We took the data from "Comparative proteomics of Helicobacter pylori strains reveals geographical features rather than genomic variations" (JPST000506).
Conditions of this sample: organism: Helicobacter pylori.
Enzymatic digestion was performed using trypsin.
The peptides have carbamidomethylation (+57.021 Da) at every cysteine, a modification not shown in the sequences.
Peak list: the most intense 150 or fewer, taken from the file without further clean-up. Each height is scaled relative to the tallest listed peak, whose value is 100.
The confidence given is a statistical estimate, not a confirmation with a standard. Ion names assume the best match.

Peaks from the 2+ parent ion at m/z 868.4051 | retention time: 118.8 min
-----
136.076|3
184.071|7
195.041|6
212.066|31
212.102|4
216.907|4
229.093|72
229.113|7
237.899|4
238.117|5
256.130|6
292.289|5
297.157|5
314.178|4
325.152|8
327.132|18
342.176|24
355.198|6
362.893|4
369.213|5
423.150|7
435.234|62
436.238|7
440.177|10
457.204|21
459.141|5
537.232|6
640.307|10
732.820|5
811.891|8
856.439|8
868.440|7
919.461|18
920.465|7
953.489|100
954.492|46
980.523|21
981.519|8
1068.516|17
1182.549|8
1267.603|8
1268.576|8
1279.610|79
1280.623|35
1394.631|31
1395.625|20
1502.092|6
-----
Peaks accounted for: 435.234 -> y3 +PYR; 856.439 -> y8; 953.489 -> y9 +P; 1068.516 -> y10 +D; 1182.549 -> y11 +N; 1279.610 -> y12 +P; 640.307 -> y12^2; 1394.631 -> y13 +D; 229.093 -> b2 +NN; 342.176 -> b3 +I; 457.204 -> b4 +D; 212.066 -> b2-NH3; 325.152 -> b3-NH3; 440.177 -> b4-NH3; 537.232 -> b5-NH3; 314.178 -> a3; 212.102 -> int. PN; 327.132 -> int. DPN; 136.076 -> Y immonium; 436.238 -> y3 isotope; 954.492 -> y9 isotope; 1280.623 -> y12 isotope; 1395.625 -> y13 isotope
Possible identities:
* NNIDPNDPN(-17.03)GPGLPYR [0.70]
Observed mass: 1734.796 Da